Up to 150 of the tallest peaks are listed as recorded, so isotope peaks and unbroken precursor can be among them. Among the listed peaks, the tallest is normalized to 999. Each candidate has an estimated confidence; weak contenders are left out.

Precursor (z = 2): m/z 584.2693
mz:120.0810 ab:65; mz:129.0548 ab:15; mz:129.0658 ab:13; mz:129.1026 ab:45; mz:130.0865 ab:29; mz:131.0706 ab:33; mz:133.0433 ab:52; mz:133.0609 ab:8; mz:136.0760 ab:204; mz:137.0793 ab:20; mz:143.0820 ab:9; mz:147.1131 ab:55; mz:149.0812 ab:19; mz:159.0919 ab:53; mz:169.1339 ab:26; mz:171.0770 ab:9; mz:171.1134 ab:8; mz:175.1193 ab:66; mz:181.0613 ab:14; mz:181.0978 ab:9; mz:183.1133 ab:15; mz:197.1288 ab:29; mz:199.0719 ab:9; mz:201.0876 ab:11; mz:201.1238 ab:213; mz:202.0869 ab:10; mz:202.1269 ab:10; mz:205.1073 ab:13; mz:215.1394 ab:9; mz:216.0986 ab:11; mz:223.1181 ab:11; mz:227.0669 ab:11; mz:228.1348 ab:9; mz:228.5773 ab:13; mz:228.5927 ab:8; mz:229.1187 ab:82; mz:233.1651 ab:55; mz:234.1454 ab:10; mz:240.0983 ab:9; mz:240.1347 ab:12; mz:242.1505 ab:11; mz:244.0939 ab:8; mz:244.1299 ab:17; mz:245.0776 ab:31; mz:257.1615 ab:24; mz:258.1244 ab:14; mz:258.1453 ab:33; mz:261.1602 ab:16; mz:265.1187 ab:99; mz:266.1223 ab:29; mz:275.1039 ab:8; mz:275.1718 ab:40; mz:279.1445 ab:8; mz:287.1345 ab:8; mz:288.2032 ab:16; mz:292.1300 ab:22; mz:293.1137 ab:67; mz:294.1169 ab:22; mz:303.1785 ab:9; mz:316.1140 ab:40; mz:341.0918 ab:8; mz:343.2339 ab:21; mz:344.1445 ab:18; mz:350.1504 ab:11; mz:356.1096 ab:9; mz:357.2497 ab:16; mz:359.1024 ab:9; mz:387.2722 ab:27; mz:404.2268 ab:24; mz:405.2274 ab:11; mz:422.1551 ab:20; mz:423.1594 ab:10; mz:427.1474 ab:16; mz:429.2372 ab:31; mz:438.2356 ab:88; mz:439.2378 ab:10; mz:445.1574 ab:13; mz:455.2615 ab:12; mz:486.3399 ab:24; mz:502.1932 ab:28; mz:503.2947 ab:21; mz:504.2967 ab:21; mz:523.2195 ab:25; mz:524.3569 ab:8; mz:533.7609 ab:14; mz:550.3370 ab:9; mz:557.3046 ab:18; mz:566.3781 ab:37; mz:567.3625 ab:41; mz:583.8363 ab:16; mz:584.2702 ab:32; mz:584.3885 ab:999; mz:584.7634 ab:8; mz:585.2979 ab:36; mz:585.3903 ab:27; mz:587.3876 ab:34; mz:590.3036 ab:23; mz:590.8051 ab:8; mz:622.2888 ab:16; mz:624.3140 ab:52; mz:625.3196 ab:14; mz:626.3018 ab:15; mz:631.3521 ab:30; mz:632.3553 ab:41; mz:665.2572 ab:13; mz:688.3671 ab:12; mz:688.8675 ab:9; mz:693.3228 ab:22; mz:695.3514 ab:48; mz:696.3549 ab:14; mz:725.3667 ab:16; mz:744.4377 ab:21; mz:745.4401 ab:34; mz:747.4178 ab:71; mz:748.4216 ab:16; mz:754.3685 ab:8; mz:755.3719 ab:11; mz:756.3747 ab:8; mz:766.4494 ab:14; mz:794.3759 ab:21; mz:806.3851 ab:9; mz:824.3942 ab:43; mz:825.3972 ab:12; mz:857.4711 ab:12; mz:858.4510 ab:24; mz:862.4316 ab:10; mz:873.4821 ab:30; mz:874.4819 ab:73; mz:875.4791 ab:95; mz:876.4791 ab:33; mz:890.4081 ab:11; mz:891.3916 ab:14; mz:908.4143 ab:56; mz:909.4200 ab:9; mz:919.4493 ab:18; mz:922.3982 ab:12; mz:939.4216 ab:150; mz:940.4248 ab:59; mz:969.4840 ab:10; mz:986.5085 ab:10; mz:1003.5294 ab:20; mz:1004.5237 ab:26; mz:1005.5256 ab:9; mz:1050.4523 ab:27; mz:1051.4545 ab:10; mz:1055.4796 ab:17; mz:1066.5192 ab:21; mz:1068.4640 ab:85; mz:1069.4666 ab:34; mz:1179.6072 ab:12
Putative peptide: VEDEAWYQK (prob. 99%)
Precursor mass error: -0.3 ppm | Share of listed intensity explained: 32% | Bond coverage: 8 of 8 | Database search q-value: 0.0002 | Species: Homo sapiens | Observed mass: 1166.524 Da | Residues the ladder does not order: none
Peak assignments:
129.1026: y(1)-H2O
130.0865: y(1)-NH3
136.0760: immonium Y
137.0793: immonium Y isotope
147.1131: y(1)
159.0919: immonium W
201.1238: a(2)
202.1269: a(2) isotope
229.1187: b(2)
257.1615: y(2)-H2O
258.1453: y(2)-NH3
275.1718: y(2)
316.1140: int. DEA
344.1445: b(3)
438.2356: y(3)
439.2378: y(3) isotope
445.1574: int. EDEA
502.1932: int. DEAW
584.2702: p++
624.3140: y(4)
625.3196: y(4) isotope
695.3514: y(5)
696.3549: y(5) isotope
806.3851: y(6)-H2O
824.3942: y(6)
825.3972: y(6) isotope
922.3982: y(7)-NH3
939.4216: y(7)
940.4248: y(7) isotope
1050.4523: y(8)-H2O
1051.4545: y(8)-H2O isotope
1068.4640: y(8)
1069.4666: y(8) isotope

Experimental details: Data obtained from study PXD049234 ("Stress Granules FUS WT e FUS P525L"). The sample derives from Homo sapiens. The study characterises the protein content of stress granules in a neural human cell model carrying wild-type FUS or the ALS-linked FUS P525L mutant. Stress granules induced by arsenite were immunoprecipitated through GFP-tagged G3BP1, with beads-only controls, in triplicate. Sample details: material: stress granule immunoprecipitate; genotype: FUS wild type; treatment: anti-GFP pull-down (GFP-G3BP1); stress: sodium arsenite 0.5 mM. The protease used was trypsin. Instrument = Orbitrap Exploris 480; fragmentation = HCD.